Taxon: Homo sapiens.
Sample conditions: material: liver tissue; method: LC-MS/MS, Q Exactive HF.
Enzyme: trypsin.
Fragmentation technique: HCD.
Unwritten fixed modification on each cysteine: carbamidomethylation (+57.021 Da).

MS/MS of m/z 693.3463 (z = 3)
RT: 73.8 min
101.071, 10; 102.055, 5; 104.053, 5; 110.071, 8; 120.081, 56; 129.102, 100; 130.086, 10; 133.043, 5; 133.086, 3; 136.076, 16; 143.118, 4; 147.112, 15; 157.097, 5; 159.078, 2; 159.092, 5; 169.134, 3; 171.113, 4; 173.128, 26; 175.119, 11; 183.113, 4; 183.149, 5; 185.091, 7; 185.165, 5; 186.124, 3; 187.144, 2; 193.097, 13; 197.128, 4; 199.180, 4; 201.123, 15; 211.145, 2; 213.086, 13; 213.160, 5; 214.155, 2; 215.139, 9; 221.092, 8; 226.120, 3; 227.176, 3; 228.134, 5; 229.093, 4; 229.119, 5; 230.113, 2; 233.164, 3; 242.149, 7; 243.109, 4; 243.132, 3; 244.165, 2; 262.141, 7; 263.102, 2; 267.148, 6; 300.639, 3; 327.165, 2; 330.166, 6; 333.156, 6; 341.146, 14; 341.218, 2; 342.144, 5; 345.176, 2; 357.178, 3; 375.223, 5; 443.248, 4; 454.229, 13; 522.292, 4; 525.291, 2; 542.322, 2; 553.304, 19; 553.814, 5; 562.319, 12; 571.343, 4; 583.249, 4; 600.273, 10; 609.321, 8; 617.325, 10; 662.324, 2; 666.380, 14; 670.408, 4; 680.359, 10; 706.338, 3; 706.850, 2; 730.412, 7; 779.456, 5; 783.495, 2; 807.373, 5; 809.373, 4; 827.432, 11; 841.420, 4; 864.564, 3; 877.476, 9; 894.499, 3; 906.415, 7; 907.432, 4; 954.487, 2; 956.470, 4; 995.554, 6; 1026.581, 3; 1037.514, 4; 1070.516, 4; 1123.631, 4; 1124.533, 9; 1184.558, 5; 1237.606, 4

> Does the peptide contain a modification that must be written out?
Yes. On the peptide: carbamylation on the N-terminus.

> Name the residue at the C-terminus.
K, lysine.

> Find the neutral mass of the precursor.
2077.017 Da; that is (m/z − 1.00728) times 3.

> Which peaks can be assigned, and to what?
147.11 is y1; 375.22 is y3; 617.33 is y5; 730.41 is y6; 877.48 is y7; 1037.51 is y8; 1124.53 is y9; 1237.61 is y10; 600.27 is b5; 300.64 is b5(2+); 357.18 is b6(2+); 841.42 is b7; 954.49 is b8; 129.10 is y1-H2O; 130.09 is y1-NH3; 341.15 is b3-NH3; 583.25 is b5-NH3; 1184.56 is b10-NH3; 101.07 is immonium Q; 102.06 is immonium E; 120.08 is immonium F; 133.04 is immonium C(cam)

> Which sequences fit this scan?
* [Carbamyl]-GKENQLQLSCFINQEVK (confident, 99%)

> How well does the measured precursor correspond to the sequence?
The computed m/z is 693.3494; the error is therefore -4.4 ppm.

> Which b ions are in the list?
b5, b6, b7 and b8.

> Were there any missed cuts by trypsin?
1 missed: after K2.